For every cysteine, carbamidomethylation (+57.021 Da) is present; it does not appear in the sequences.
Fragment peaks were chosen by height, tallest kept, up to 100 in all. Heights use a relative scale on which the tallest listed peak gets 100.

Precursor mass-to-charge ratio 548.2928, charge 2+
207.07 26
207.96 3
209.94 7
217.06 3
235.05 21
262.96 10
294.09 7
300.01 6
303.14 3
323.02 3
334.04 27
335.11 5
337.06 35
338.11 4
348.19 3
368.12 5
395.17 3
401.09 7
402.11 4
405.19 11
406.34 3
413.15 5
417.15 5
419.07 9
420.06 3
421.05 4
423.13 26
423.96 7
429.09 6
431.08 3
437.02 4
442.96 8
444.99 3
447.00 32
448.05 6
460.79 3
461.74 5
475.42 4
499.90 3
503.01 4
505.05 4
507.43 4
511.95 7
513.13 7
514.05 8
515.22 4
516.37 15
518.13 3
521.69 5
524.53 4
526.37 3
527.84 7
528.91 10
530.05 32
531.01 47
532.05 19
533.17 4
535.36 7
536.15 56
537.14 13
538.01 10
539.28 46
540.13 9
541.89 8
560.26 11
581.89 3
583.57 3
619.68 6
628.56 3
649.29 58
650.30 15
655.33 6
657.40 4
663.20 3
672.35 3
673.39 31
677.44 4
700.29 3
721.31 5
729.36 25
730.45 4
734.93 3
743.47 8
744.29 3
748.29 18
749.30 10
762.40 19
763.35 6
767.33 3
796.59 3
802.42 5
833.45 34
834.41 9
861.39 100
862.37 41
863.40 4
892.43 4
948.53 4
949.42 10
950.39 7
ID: FDALLIEM[+15.9949]K (prob. 0.99)
Chemical formula: C50H82N10O15S
Calculated mass: 1094.5682 Da
Precursor mass error: +2.6 ppm
Explained intensity: 39%
Order taken from the database: none
What each peak is: a2 at 235.05, b2 at 262.96, y2 at 294.09, b3 at 334.04, y3-H2O at 405.19, y3-H2O isotope at 406.34, y3 at 423.13, y3 isotope at 423.96, y4 at 536.15, y4 isotope at 537.14, parent-H2O++ at 539.28, b5 at 560.26, y5 at 649.29, y5 isotope at 650.30, b6-H2O at 655.33, b6 at 673.39, y6 at 762.40, y6 isotope at 763.35, b7 at 802.42, y7 at 833.45, y7 isotope at 834.41, y8 at 948.53, b8 at 949.42, b8 isotope at 950.39

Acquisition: For digestion, trypsin was used. Note that fragmentation was by CID. Fragment tolerance: 0.5 m/z.